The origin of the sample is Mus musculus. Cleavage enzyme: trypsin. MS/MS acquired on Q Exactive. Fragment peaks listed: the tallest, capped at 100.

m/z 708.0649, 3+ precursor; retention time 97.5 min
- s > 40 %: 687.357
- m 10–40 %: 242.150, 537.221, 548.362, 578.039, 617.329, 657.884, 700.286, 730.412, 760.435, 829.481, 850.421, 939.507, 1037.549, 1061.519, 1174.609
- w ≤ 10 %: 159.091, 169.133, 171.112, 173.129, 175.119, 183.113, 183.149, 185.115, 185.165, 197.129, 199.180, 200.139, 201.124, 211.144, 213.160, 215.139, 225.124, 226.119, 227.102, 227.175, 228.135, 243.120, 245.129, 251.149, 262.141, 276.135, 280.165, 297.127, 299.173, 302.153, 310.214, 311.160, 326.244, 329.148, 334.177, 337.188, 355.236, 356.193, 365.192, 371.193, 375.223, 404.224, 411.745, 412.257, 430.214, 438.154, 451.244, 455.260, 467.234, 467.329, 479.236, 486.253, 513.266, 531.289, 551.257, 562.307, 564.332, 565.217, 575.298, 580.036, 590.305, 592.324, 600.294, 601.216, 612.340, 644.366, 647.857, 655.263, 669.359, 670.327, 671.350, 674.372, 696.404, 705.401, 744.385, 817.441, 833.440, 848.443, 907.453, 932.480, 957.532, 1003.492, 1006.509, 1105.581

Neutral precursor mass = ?
2121.173 Da, which is the difference m/z − 1.00728 multiplied by 3.

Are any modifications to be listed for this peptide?
No, none to report.

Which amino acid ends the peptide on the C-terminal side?
Lysine, symbol K.

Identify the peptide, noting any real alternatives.
* LNNHLLQGFKQVLNQIDK 99%

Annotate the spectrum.
a2	200.139
b2	228.135
y2	262.141
y3	375.223
a4	451.244
b4	479.236
y4-NH3	486.253
b5-NH3	575.298
b5	592.324
y5-NH3	600.294
y5	617.329
b6	705.401
y6	730.412
y7	829.481
y8-H2O	939.507
y8	957.532
b9	1037.549

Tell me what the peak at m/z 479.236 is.
The peak at m/z 479.236 is b4: the first 4 residues (LNNH), charge 1+.